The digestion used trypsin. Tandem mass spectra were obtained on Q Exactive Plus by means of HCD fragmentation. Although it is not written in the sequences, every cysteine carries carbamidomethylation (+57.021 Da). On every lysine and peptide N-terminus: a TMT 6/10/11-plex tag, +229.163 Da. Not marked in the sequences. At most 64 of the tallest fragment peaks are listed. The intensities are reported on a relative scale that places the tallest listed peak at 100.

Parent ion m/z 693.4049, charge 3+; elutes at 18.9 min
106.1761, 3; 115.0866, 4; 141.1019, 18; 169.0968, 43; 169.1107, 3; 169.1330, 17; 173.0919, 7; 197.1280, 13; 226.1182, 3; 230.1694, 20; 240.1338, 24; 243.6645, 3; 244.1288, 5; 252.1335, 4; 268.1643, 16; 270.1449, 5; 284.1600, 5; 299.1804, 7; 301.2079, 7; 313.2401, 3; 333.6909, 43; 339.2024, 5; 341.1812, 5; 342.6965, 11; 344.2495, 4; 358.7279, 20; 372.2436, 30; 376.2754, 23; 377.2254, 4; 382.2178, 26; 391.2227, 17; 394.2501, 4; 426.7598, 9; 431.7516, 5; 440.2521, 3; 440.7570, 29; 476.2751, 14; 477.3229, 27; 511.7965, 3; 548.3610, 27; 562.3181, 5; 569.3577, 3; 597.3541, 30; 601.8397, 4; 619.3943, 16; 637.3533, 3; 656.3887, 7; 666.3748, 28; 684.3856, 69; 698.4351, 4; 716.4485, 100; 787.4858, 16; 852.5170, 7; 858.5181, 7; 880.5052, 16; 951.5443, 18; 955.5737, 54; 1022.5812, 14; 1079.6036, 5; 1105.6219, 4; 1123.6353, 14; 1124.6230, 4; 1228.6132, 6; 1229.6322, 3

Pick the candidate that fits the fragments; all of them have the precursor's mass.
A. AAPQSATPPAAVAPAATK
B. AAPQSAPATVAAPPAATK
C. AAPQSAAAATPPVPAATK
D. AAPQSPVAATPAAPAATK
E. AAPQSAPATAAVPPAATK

Option D. b and y ions with a match: 12 for A, 12 for B, 10 for C, 18 for D and 10 for E.

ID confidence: high
Ion assignments:
y1	376.2754
y2	477.3229
y3	548.3610
y4	619.3943
y5	716.4485
y5++	358.7279
y6	787.4858
y6++	394.2501
y7	858.5181
y8	955.5737
b1	301.2079
b2	372.2436
b4	597.3541
b5	684.3856
b7	880.5052
b8	951.5443
b9	1022.5812
b10	1123.6353
y5-H2O	698.4351
b5-H2O	666.3748
b10-H2O	1105.6219
a2	344.2495
a4	569.3577
a5	656.3887
a7	852.5170
AP-CO internal	141.1019
AP internal	169.0968
PV-CO internal	169.1330
AT internal	173.0919
PV internal	197.1280
PQ internal	226.1182
PAA internal	240.1338
AAT internal	244.1288
ATP-H2O internal	252.1335
PVA internal	268.1643
ATP internal	270.1449
SPV internal	284.1600
PVAA internal	339.2024
AATP internal	341.1812
PVAAT internal	440.2521
tag ion	230.1694